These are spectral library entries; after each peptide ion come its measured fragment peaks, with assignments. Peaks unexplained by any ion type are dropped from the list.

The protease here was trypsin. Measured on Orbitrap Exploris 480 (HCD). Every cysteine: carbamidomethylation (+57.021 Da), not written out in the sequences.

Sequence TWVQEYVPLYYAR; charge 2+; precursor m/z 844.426
136.075,62 Imm-Y
158.092,214 y1-NH3
159.091,77 Imm-W
175.118,172 y1
228.134,160 int. VQ
258.107,76 int. QE
260.139,519 a2
288.134,999 b2
357.176,80 int. VQE
387.202,119 b3
409.218,66 y3
421.170,76 int. QEY
515.258,47 b4
520.240,51 int. VQEY
642.327,56 y10-H2O++
644.303,48 b5
765.392,56 y6-NH3
782.418,837 y6
881.486,305 y7
1044.548,473 y8
1173.590,526 y9
1284.630,110 y10-NH3
1301.650,581 y10
1400.718,353 y11
ID confidence: confident

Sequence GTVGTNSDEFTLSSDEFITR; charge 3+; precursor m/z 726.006
120.081,535 Imm-F
131.081,63 a2
141.066,61 b2-H2O
159.076,61 b2
173.128,56 int. TV-CO
175.119,234 y1
187.144,116 int. TL-CO
201.124,75 int. TV
202.082,41 int. NS
215.138,47 int. TL
240.134,131 b3-H2O
245.077,65 int. DE
249.123,40 int. FT
259.140,45 y2-NH3
276.166,152 y2
290.097,44 int. SSD
315.164,40 b4
389.251,128 y3
446.152,35 int. NSDE
512.243,33 b6-H2O
536.318,194 y4
647.351,54 y5-H2O
665.361,318 y5
732.320,35 b8
780.388,315 y6
843.347,75 b9-H2O
861.363,49 b9
867.420,508 y7
936.441,79 y8-H2O
954.451,999 y8
990.419,63 b10-H2O
1008.429,43 b10
1067.536,227 y9
1091.464,58 b11-H2O
1109.476,52 b11
1150.578,36 y10-H2O
1168.583,152 y10
ID confidence: confident

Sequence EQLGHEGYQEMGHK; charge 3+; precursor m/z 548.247
110.071,884 Imm-H
129.102,131 y1-H2O
130.086,139 y1-NH3
136.075,999 Imm-Y
147.112,204 y1
167.092,301 int. GH-CO
195.087,691 int. GH
240.097,836 b2-H2O
241.081,124 b2-NH3
258.108,270 b2
266.161,136 y2-H2O
284.171,260 y2
324.129,235 int. GHE
326.128,111 int. MGH
341.192,342 y3
353.181,105 b3-H2O
356.656,163 y6-NH3++
381.150,150 int. GHEG
437.214,133 int. LGHE
455.169,92 int. EMGH
472.232,478 y4
583.267,237 y5-H2O
601.275,549 y5
608.263,368 y10++
627.768,128 y11-H2O++
628.264,174 y11-NH3++
636.773,523 y11++
676.303,203 b6-H2O
684.312,112 y12-H2O++
684.808,154 y12-NH3++
693.315,458 y12++
711.320,118 y6-H2O
712.307,394 y6-NH3
729.334,188 y6
733.325,599 b7-H2O
748.833,142 y13-NH3++
896.388,317 b8-H2O
932.387,134 y8-NH3
949.418,445 y8
1024.449,82 b9-H2O
1060.445,94 y9-H2O
1061.441,100 y9-NH3
1078.459,351 y9
ID confidence: confident